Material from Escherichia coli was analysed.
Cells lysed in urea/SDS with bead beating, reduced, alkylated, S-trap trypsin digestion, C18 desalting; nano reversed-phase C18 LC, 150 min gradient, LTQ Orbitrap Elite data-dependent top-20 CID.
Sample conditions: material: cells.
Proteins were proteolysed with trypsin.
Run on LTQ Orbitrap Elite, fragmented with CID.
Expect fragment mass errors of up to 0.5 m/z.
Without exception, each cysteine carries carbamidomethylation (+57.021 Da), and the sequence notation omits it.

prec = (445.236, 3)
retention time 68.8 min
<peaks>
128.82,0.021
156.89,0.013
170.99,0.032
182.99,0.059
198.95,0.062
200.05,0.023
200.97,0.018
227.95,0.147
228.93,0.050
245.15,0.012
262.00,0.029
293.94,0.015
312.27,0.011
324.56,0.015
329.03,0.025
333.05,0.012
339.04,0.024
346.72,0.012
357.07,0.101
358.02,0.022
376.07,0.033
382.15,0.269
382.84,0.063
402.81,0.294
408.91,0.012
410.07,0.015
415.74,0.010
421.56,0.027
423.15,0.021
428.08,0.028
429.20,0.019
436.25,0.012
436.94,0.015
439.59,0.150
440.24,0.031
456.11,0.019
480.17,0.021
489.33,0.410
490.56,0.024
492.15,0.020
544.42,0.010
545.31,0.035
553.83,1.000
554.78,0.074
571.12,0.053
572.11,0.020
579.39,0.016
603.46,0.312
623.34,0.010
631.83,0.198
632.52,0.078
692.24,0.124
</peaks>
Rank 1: AGVEVDDRGFIR
Reliability: 90%
Other candidates: KAMSAQDLLNSR, 5%
Elemental formula: C57H92N18O19
Backbone bonds with an ion: 7 of 11
Order not fixed by the main ion series: D7-R8, G9-R12
Assigned peaks (first sequence): {"492.15": "y4", "382.15": "y6(2+)", "439.59": "y7(2+)", "489.33": "y8(2+)", "553.83": "y9(2+)", "603.46": "y10(2+)", "402.81": "y10(3+)", "631.83": "y11(2+)", "128.82": "b2", "227.95": "b3", "357.07": "b4", "571.12": "b6", "339.04": "b4-18", "358.02": "b4 isotope", "572.11": "b6 isotope"}